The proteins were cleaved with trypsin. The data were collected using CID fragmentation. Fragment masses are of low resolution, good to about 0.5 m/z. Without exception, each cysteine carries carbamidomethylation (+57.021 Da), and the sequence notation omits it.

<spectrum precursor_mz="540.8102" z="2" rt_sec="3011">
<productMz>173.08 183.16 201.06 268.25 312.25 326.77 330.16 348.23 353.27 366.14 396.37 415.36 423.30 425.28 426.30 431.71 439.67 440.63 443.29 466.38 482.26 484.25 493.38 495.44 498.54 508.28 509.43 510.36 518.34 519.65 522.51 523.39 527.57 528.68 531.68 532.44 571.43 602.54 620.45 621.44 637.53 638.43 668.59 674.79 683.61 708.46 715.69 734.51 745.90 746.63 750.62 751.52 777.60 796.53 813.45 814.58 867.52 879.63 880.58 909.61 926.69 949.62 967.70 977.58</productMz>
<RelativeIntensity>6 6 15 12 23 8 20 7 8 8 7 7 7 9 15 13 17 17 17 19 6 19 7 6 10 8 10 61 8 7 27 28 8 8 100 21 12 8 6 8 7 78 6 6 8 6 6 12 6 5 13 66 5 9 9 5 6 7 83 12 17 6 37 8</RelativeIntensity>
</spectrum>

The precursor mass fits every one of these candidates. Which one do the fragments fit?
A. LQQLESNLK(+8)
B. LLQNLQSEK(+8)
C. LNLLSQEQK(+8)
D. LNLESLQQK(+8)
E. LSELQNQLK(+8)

Option E: LSELQNQLK(+8). Matched b and y ion counts: 5 for A, 3 for B, 3 for C, 3 for D and 15 for E.

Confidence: 99%
Fragment ions: b2-H2O (183.16) | b2 (201.06) | y2 (268.25) | b3-H2O (312.25) | b3 (330.16) | y3 (396.37) | a4 (415.36) | b4-H2O (425.28) | b4 (443.29) | y8²⁺ (484.25) | y4-NH3 (493.38) | y4 (510.36) | parent-H2O²⁺ (531.68) | b5 (571.43) | y5-H2O (620.45) | y5-NH3 (621.44) | y5 (638.43) | y6-NH3 (734.51) | y6 (751.52) | b7-NH3 (796.53) | b7 (813.45) | b7 iso1 (814.58) | y7 (880.58) | b8-NH3 (909.61) | b8 (926.69) | y8-H2O (949.62) | y8 (967.70)